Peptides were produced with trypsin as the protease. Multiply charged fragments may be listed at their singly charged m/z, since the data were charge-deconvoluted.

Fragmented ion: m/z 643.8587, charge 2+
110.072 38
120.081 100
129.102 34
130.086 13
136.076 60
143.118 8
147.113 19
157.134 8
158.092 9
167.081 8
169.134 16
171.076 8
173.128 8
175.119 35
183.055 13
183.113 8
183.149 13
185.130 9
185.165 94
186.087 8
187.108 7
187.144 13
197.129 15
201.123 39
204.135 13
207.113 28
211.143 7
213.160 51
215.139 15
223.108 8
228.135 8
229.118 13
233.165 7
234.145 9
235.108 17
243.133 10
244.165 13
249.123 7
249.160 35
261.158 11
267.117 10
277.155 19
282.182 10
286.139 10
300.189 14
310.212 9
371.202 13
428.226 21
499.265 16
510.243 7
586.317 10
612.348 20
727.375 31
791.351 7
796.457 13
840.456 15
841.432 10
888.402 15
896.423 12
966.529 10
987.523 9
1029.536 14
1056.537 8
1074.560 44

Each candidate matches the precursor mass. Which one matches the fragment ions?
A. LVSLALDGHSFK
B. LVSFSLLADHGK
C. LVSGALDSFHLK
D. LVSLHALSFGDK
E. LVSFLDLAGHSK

Answer: E
Number of matched b and y ions: 5 for A, 7 for B, 5 for C, 5 for D and 12 for E.

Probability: 99%
Annotated peaks:
110.07	immonium H
120.08	immonium F
129.10	y(1)-H2O
130.09	y(1)-NH3
147.11	y(1)
157.13	int. LA-CO
185.13	int. LA
185.17	a(2)
187.11	int. VS
201.12	int. LD-CO
207.11	int. SF-CO
213.16	b(2)
229.12	int. LD
233.17	int. FL-CO
234.15	y(2)
235.11	int. SF
261.16	int. FL
282.18	b(3)-H2O
300.19	b(3)
371.20	y(3)
428.23	y(4)
499.27	y(5)
612.35	y(6)
727.38	y(7)
840.46	y(8)
987.52	y(9)
1056.54	y(10)-H2O
1074.56	y(10)